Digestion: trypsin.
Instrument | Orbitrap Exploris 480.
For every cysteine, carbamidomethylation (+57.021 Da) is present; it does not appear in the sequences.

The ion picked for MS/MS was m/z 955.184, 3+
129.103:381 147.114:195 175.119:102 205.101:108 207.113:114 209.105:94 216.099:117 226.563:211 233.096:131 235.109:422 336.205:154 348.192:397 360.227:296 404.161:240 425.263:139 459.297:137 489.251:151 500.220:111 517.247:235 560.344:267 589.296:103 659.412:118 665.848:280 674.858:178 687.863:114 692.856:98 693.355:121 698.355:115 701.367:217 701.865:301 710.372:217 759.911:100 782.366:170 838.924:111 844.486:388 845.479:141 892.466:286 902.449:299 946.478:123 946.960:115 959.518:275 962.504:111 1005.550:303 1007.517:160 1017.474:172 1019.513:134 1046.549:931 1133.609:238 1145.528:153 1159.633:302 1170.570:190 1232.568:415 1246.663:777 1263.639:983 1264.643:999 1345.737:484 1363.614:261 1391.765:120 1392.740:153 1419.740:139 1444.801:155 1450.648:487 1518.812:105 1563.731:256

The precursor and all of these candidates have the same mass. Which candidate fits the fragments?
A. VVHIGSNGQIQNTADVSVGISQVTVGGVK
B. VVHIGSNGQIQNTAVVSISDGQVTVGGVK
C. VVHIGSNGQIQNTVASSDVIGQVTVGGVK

The answer is VVHIGSNGQIQNTAVVSISDGQVTVGGVK, option B. Ion matches (b and y): 13 for A, 21 for B and 14 for C.

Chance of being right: 99%
Fragment annotation: [(129.103, "y1-H2O"), (147.114, "y1"), (216.099, "NT internal"), (336.205, "b3"), (360.227, "y4"), (459.297, "y5"), (560.344, "y6"), (659.412, "y7"), (665.848, "b13-H2O++"), (674.858, "b13++"), (701.367, "b14-H2O++"), (701.865, "b14-NH3++"), (710.372, "b14++"), (759.911, "b15++"), (844.486, "y9"), (892.466, "b9"), (959.518, "y10"), (1005.550, "b10"), (1046.549, "y11"), (1133.609, "b11"), (1159.633, "y12"), (1246.663, "y13"), (1345.737, "y14"), (1419.740, "b14"), (1444.801, "y15"), (1518.812, "b15")]